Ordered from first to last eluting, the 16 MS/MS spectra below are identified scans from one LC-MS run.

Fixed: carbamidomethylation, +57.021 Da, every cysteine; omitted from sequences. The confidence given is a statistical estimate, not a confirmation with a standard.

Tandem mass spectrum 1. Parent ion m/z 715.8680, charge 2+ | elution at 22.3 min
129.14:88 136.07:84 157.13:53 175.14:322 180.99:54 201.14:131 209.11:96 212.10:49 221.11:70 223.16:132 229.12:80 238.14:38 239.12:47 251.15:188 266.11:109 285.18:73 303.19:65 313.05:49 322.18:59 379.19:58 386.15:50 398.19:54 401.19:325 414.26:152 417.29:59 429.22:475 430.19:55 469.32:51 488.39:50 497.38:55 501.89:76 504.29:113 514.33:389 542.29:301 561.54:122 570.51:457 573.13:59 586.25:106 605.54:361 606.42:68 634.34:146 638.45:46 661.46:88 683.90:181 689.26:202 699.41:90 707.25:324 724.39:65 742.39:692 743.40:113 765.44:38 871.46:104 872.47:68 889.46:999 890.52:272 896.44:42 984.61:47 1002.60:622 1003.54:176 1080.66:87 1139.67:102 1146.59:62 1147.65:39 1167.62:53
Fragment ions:
- y1-H2O+, 157.13
- y1+, 175.14
- b2+, 221.11
- y2-H2O+, 285.18
- y2+, 303.19
- a4+, 401.19
- y3+, 417.29
- b4+, 429.22
- b4+ M+1, 430.19
- y8++, 501.89
- y4+, 504.29
- a5+, 514.33
- b5+, 542.29
- y9-H2O++, 561.54
- y9++, 570.51
- y5+, 605.54
- y5+ M+1, 606.42
- y11++, 634.34
- b6+, 689.26
- parent-H2O++, 707.25
- y6-H2O+, 724.39
- y6+, 742.39
- y6+ M+1, 743.40
- y7-H2O+, 871.46
- y7+, 889.46
- y7+ M+1, 890.52
- y8-H2O+, 984.61
- y8+, 1002.60
- y8+ M+1, 1003.54
- y9+, 1139.67
Leading candidate: YGAHLFHTSNKR
Est. probability: 99%
Mods: none
Precursor error: -0.0 ppm
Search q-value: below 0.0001
From protein: UDP-galactopyranose mutase (glf, I7GAR6)

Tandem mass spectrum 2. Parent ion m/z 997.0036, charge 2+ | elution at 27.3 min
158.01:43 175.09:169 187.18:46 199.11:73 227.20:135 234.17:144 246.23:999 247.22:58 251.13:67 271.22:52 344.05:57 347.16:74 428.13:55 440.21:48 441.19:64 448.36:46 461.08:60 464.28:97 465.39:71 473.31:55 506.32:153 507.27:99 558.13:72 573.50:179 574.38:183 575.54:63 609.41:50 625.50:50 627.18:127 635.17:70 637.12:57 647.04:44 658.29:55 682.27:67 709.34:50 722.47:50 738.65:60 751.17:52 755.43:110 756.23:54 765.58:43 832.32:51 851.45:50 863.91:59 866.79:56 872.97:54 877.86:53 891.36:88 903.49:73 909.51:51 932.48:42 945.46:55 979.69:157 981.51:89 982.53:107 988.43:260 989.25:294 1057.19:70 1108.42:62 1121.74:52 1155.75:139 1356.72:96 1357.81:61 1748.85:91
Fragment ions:
- y1-NH3+, 158.01
- y1+, 175.09
- b2-NH3+, 234.17
- y2+, 246.23
- b2+, 251.13
- y3-NH3+, 344.05
- b4+, 464.28
- y9+, 891.36
- a9+, 945.46
Leading candidate: IHGRPGFHAETSAGTIDAR
Est. probability: 90%
Mods: none
Precursor error: +0.0 ppm
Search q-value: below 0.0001
From protein: Flavin-containing monooxygenase FMO (MSMEI_1641, I7FGZ2)

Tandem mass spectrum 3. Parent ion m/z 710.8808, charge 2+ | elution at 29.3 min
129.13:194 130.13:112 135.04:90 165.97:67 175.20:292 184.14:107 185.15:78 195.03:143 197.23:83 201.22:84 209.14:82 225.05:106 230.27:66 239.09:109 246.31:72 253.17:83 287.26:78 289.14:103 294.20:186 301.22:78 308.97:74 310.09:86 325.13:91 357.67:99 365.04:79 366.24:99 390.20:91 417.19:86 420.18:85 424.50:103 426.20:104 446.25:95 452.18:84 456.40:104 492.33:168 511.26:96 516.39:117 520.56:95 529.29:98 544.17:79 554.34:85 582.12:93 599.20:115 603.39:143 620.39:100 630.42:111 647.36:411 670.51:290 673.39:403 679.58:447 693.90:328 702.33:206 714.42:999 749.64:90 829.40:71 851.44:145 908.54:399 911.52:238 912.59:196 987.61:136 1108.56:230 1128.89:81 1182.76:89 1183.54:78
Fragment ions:
- y1+, 175.20
- b2+, 239.09
- b3+, 310.09
- y8++, 456.40
- b5-H2O+, 492.33
- y4-H2O+, 511.26
- y4+, 529.29
- y5+, 630.42
- y8+, 911.52
- y11+, 1182.76
Leading candidate: THATVPALTPEQR
Est. probability: 90%
Mods: none
Precursor error: +0.0 ppm
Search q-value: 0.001
From protein: Acetylornithine deacetylase (MSMEG_3397, A0QXR5)

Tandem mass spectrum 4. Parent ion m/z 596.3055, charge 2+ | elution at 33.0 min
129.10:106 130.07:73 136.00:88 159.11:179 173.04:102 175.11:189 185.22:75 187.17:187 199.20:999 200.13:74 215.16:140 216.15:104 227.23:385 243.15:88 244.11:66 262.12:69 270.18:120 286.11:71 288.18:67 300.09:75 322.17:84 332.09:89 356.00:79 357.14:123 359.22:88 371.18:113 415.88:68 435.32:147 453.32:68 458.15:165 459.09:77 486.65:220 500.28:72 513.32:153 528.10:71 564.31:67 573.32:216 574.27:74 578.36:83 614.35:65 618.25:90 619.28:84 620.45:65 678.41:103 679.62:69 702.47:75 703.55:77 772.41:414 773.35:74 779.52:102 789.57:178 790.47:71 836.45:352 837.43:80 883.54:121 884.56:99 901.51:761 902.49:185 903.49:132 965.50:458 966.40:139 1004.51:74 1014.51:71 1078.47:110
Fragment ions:
- y1+, 175.11
- a2+, 199.20
- b2+, 227.23
- y2+, 322.17
- y3+, 435.32
- y4+, 564.31
- y5+, 678.41
- y6+, 779.52
- y7+, 836.45
- y7+ M+1, 837.43
- y8+, 965.50
- y8+ M+1, 966.40
- y9+, 1078.47
Leading candidate: ILEGTNEIM(+15.99)R
Est. probability: 99%
Mods: oxidation on M9
Precursor error: -0.1 ppm
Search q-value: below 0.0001
From protein: Acyl-CoA dehydrogenase (fadE9, I7G5S1)

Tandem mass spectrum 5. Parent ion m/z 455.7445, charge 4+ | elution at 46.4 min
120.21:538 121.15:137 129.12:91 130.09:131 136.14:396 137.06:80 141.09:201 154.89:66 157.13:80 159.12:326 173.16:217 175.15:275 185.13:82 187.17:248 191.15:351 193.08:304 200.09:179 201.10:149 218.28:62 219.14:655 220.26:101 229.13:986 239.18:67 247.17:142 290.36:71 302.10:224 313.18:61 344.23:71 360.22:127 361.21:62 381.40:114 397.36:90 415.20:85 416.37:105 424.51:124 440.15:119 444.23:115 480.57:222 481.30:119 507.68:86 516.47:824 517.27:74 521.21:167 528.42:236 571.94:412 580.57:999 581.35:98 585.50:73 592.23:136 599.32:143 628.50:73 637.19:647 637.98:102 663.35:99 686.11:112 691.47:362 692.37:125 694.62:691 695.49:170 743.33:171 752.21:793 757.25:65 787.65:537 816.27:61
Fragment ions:
- Imm-F, 120.21
- y1-H2O+, 157.13
- y1+, 175.15
- a2+, 219.14
- y4++ or b2-H2O+, 229.13
- b2+, 247.17
- a3+, 290.36
- y3+, 360.22
- b4-H2O+, 415.20
- y7++, 424.51
- y4-NH3+, 440.15
- y9++, 516.47
- y10++, 580.57
- y11++, 637.19
- y6+, 691.47
- y6+ M+1, 692.37
- y12++, 694.62
- y13++, 752.21
- y14++, 787.65
Leading candidate: VFADDLQALRPHPGQR
Est. probability: 99%
Mods: none
Precursor error: -0.0 ppm
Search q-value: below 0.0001
From protein: Histidine ammonia-lyase (hutH, A0QRN7)

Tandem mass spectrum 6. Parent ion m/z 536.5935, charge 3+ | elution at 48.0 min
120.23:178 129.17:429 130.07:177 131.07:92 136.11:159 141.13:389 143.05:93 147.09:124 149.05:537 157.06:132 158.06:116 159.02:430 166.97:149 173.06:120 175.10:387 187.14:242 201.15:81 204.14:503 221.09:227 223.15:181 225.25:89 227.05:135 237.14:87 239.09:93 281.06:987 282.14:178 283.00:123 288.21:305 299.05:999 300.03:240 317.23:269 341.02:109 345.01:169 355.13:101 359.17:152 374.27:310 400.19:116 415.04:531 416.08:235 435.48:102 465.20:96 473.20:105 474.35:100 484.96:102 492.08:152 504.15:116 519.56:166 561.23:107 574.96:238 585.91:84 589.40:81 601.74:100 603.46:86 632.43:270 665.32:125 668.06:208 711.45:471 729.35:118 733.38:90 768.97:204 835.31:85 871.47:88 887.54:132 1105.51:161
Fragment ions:
- Imm-F, 120.23
- y1-H2O+, 129.17
- y1+, 147.09
- a2+, 159.02
- b2+ or y2-NH3+, 187.14
- y2+, 204.14
- y3+, 317.23
- b4+, 345.01
- y11++, 574.96
- y12++ or y6-H2O+, 632.43
- y13++, 668.06
- y14++, 711.45
- y15++, 768.97
Leading candidate: ADSADGREGVDAFLGK
Est. probability: 99%
Mods: none
Precursor error: -0.0 ppm
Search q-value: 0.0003
From protein: Enoyl-CoA hydratase/isomerase (MSMEG_4299, A0R088)

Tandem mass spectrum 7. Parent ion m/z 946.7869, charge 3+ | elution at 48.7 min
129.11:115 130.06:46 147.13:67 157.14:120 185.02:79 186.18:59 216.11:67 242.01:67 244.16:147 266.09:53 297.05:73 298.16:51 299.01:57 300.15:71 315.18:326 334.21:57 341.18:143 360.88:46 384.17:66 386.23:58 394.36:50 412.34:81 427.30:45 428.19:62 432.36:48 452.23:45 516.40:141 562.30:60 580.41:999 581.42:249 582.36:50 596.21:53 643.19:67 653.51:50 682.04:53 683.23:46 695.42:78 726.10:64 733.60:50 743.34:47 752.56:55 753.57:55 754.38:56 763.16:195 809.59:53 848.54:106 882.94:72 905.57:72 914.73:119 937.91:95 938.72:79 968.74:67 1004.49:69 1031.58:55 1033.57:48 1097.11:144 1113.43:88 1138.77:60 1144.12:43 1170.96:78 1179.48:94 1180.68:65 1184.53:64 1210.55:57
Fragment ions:
- y1-H2O+, 129.11
- y1+, 147.13
- a2+, 157.14
- b2+, 185.02
- b3+, 299.01
- y3+, 315.18
- y4+, 386.23
- b4+, 428.19
- b11++, 516.40
- y6-H2O+, 562.30
- y6+, 580.41
- y6+ M+1, 581.42
- y7+, 695.42
- b7-H2O+, 743.34
- y15++, 763.16
- y20++, 968.74
- y23++, 1097.11
- y11+, 1113.43
- y12+, 1184.53
Leading candidate: LANEAM(+15.99)DAAAGIAVPDKASESDDPPAPAK
Est. probability: 99%
Mods: oxidation on M6
Precursor error: -0.0 ppm
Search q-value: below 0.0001
From protein: Phosphoglycerate mutase (MSMEG_4305, A0R094)

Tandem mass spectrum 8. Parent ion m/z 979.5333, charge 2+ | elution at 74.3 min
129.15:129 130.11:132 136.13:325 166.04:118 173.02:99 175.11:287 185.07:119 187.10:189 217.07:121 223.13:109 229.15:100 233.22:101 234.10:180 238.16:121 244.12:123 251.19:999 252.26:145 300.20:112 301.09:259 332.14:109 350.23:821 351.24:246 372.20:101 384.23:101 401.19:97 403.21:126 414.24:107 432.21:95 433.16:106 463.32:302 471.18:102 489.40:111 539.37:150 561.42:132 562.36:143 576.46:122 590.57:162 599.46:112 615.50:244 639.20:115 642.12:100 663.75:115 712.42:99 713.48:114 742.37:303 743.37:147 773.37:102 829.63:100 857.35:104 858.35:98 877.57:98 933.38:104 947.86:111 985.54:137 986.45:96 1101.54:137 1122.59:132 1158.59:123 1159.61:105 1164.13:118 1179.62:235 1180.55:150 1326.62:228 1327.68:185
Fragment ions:
- y1-H2O+, 129.15
- y1-NH3+, 130.11
- Imm-Y, 136.13
- a2+, 223.13
- b2-H2O+, 233.22
- b2+, 251.19
- b3-H2O+, 332.14
- b3+, 350.23
- b3+ M+1, 351.24
- b4+, 463.32
- b5+, 576.46
- b6-H2O+, 615.50
- y6+, 712.42
- b9+, 933.38
- y10-NH3+, 1122.59
Leading candidate: LHVIIGDANLAETSTYLK
Est. probability: 90%
Mods: none
Precursor error: +0.0 ppm
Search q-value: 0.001
From protein: Pup deamidase/depupylase (dop, A0QZ49)

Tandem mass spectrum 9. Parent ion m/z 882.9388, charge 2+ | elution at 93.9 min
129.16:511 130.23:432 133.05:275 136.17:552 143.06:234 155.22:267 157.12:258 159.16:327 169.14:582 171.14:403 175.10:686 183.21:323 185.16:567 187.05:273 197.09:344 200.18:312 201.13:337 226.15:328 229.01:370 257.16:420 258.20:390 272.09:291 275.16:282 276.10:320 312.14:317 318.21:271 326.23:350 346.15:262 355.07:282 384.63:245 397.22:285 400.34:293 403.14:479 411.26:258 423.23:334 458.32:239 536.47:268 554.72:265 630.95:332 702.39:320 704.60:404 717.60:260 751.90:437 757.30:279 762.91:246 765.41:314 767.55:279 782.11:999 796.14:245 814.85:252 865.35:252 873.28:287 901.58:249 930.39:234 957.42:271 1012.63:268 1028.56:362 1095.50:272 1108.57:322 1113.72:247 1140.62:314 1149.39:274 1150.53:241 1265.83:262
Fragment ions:
- Imm-Y, 136.17
- y1-H2O+, 157.12
- Imm-W, 159.16
- y1+ or a2+, 175.10
- b2-H2O+, 185.16
- a3+ or y2-NH3+, 272.09
- b4+, 397.22
- y3+, 403.14
- y5+, 702.39
- y13++, 782.11
- y6+, 865.35
- y7+, 1012.63
- y9+, 1140.62
Leading candidate: TTPPVEGAFYWLNNR
Est. probability: 99%
Mods: none
Precursor error: -0.0 ppm
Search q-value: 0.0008

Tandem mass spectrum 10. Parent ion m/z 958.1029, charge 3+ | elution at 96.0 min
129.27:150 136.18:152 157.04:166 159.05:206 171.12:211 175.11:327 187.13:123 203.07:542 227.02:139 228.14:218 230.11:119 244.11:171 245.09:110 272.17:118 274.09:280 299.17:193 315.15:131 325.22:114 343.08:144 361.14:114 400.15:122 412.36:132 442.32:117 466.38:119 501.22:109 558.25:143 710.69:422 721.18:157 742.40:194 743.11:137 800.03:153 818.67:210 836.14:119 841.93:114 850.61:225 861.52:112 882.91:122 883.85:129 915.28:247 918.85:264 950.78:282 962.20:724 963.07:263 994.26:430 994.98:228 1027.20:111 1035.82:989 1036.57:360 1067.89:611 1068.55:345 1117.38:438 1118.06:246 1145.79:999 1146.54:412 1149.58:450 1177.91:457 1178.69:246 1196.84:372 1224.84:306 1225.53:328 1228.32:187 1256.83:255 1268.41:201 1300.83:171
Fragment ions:
- Imm-Y, 136.18
- y1-H2O+, 157.04
- y1+, 175.11
- b2+, 203.07
- b3+, 274.09
- b4-H2O+, 343.08
- b4+, 361.14
- b5-H2O+, 400.15
- b6-H2O+, 501.22
- b7-H2O+, 558.25
- b8-H2O+, 721.18
- y12++, 742.40
- y13++, 800.03
- y14++, 850.61
- y7+, 861.52
- y15++, 915.28
- y16++, 950.78
- y17++, 994.26
- y18++, 1067.89
- y20++, 1177.91
- y21++, 1228.32
- y22++, 1256.83
Leading candidate: SDASGTGYFSAETDSYRTDLLELAM(+15.99)R
Est. probability: 99%
Mods: oxidation on M25
Precursor error: -0.0 ppm
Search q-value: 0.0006
From protein: Xylulose kinase (xylB, I7G1I7)

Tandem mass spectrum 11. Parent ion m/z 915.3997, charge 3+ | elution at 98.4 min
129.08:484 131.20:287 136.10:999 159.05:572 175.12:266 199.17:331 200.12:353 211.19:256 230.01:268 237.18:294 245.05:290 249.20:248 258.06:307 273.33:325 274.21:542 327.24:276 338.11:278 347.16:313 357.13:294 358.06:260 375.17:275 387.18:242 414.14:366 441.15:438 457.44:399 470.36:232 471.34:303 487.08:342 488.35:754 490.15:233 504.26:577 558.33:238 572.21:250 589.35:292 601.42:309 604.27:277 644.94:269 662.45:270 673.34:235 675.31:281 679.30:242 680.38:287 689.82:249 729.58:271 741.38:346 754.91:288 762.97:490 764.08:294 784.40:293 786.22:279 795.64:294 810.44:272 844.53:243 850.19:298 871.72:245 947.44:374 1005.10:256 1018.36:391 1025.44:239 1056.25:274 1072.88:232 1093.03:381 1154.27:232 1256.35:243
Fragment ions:
- y1-H2O+, 129.08
- a2+, 131.20
- Imm-Y, 136.10
- b2+, 159.05
- y2-H2O+, 200.12
- b4-H2O+, 357.13
- b4+, 375.17
- b5+, 488.35
- y5+, 504.26
- b13-H2O++, 729.58
- y10+, 1025.44
- y11+, 1154.27
Leading candidate: SAESLYDFNLATYDEGDSFDQSAAK
Est. probability: 90%
Mods: none
Precursor error: -0.0 ppm
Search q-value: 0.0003
From protein: Argininosuccinate synthase (argG, A0QYS6)

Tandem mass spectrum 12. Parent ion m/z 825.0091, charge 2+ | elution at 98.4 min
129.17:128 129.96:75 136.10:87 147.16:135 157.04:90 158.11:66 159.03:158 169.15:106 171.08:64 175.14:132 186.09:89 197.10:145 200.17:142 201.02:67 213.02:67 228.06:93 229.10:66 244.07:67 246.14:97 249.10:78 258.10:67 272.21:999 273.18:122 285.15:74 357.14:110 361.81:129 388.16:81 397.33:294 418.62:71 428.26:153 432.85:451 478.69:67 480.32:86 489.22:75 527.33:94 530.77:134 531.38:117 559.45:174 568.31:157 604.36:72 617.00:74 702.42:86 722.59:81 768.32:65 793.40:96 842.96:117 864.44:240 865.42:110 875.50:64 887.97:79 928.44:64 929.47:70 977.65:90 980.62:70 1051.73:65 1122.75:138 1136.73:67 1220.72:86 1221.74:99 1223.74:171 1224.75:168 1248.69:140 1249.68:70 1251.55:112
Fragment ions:
- y1-H2O+, 129.17
- y1+, 147.16
- y2-H2O+, 228.06
- y2+, 246.14
- b3+, 357.14
- y4+, 388.16
- b4+, 428.26
- b5+, 527.33
- y9+, 980.62
- y10+, 1051.73
- y11+, 1122.75
- y12+, 1221.74
Leading candidate: DLQAVAALRPILAAVK
Est. probability: 90%
Mods: none
Precursor error: +0.0 ppm
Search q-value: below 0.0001
From protein: Dihydroorotate dehydrogenase (quinone) (pyrD, A0QZY9)

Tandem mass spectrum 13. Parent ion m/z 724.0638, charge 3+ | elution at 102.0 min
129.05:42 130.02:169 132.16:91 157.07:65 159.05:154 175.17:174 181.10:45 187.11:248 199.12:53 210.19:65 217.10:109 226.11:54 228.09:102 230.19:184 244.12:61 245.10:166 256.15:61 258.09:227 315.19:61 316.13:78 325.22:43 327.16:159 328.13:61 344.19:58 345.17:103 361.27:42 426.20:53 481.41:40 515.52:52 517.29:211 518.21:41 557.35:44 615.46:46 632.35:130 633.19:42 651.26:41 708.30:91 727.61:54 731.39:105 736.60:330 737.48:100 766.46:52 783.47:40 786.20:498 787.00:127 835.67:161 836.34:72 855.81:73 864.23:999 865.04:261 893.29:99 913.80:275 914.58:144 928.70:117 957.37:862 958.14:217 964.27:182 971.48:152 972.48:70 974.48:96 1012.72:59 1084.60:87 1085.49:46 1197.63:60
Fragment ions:
- y1-H2O+, 157.07
- Imm-W, 159.05
- y1+, 175.17
- a2+, 230.19
- b2+, 258.09
- b3-H2O+, 327.16
- b3+, 345.17
- y8++, 515.52
- y4+, 557.35
- y10++, 615.46
- y12++, 708.30
- y13++, 736.60
- y6-NH3+, 766.46
- y6+, 783.47
- y14++, 786.20
- y15++, 835.67
- y16++ or b17++, 864.23
- y17++, 913.80
- y18++, 957.37
Leading candidate: AWSVGVVGNAAEVFPELLRR
Est. probability: 99%
Mods: none
Precursor error: +0.0 ppm
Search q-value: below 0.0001
From protein: Urocanate hydratase (hutU, A0QRN3)

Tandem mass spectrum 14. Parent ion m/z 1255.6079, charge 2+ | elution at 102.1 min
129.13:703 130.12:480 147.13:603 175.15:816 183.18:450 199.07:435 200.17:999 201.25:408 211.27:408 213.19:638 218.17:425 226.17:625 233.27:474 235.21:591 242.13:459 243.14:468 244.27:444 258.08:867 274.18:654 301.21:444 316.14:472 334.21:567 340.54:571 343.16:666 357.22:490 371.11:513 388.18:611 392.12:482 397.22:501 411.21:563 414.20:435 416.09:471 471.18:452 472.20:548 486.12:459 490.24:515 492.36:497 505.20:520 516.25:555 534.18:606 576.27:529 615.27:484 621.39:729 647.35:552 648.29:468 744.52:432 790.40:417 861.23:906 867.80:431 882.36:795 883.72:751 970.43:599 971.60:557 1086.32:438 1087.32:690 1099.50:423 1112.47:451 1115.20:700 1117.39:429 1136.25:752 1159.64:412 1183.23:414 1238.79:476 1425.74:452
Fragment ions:
- y1+, 175.15
- b2+, 243.14
- y2+, 274.18
- b4+, 505.20
- b5+, 576.27
- y5+, 621.39
- b6+, 647.35
- y8+, 970.43
- b13+, 1425.74
Leading candidate: LEFDAAVPKDPEIDFSDAFEVR
Est. probability: 99%
Mods: none
Precursor error: -0.0 ppm
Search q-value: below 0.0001
From protein: Acyl-CoA thioesterase (MSMEI_6047, I7FUC6)

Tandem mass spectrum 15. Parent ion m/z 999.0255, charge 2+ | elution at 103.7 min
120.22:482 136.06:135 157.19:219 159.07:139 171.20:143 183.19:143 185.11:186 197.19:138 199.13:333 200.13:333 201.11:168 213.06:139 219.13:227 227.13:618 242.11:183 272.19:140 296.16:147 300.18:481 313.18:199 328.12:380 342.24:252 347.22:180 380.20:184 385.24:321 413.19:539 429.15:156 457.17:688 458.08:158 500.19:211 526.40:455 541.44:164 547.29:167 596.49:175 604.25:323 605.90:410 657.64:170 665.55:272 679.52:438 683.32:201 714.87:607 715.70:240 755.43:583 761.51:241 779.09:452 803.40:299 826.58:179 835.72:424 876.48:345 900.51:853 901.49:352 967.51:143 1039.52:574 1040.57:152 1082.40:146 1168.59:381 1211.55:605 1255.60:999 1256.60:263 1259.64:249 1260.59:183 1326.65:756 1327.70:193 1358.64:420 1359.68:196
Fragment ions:
- a2+, 157.19
- b2+, 185.11
- a3+, 272.19
- b3+, 300.18
- a4+, 385.24
- b4+, 413.19
- b5+, 526.40
- y7+, 803.40
- y8+, 900.51
- y8+ M+1, 901.49
- y11+, 1259.64
- y11+ M+1, 1260.59
- y12+, 1358.64
- y12+ M+1, 1359.68
Leading candidate: AIDILLVEDDPGDELITR
Est. probability: 90%
Mods: none
Precursor error: -0.0 ppm
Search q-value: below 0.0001
From protein: Response regulator receiver (MSMEI_5970, I7FU65)

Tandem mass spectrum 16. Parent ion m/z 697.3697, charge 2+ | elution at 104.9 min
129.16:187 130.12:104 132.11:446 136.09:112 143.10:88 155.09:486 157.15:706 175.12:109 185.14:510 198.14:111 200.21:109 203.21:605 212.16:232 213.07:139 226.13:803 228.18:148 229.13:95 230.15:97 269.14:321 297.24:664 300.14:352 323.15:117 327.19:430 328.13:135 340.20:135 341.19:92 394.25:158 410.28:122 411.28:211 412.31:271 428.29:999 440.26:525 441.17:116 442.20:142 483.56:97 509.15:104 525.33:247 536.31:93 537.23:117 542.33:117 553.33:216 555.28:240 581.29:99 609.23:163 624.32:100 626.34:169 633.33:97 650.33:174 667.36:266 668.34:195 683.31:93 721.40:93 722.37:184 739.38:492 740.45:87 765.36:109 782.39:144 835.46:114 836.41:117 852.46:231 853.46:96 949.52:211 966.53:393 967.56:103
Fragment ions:
- y1+, 132.11
- a2+, 157.15
- b2+, 185.14
- y2+, 203.21
- b3+, 300.14
- y5-H2O+, 410.28
- y5+, 428.29
- y6-NH3+, 525.33
- y6+, 542.33
- b6-NH3+, 609.23
- b6+, 626.34
- b7-H2O+, 721.40
- b7-NH3+, 722.37
- b7+, 739.38
- b7+ M+1, 740.45
- b8-NH3+, 835.46
- b8+, 852.46
- b8+ M+1, 853.46
- b9-NH3+, 949.52
- b9+, 966.53
- b9+ M+1, 967.56
Leading candidate: ALDPDNILNPGAAI
Est. probability: 99%
Mods: none
Precursor error: -0.0 ppm
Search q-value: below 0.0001
From protein: Glycolate oxidase FAD-linked subunit (MSMEI_4909, I7FRG0)

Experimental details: Origin (species): Mycolicibacterium smegmatis. The sample: material: whole cells; medium: Middlebrook 7H9; time: mid-exponential phase (OD600 0.8); genotype: nagA deletion mutant. Peptides were produced with trypsin as the protease. Acquisition instrument: Orbitrap Fusion. Fragments were measured at unit resolution, so match them within 0.5 m/z.